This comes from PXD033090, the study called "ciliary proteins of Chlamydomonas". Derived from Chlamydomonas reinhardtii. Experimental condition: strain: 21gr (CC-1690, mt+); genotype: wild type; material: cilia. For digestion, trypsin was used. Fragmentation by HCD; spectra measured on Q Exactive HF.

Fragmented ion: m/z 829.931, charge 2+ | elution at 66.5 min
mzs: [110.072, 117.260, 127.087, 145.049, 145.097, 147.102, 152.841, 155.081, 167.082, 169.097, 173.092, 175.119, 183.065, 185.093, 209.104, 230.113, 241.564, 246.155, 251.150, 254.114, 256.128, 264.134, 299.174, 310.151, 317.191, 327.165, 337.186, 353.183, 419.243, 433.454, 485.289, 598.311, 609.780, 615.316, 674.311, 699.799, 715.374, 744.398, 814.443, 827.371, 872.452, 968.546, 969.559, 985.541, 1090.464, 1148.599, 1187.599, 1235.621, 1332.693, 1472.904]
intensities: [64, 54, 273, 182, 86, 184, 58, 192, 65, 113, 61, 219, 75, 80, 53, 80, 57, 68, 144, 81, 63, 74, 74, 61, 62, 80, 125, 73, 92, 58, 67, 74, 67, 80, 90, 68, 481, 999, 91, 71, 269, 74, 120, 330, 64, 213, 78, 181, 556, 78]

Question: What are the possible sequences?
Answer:
1. TAGPPSYLQPTASAAAR: 99%

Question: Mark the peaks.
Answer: y1 at 175.119 | y2 at 246.155 | y3 at 317.191 | y8 at 744.398 | y9 at 872.452 | y10 at 985.541 | y11 at 1148.599 | y12 at 1235.621 | y13 at 1332.693 | y14++ at 715.374 | b2 at 173.092 | b3 at 230.113 | b4 at 327.165 | b7 at 674.311 | b2-H2O at 155.081 | a2 at 145.097 | int(PS-H2O) at 167.082 | int(PS) at 185.093

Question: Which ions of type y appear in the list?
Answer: y1, y2, y3, y8, y9, y10, y11, y12, y13 and y14.

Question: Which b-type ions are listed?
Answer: b2, b3, b4 and b7.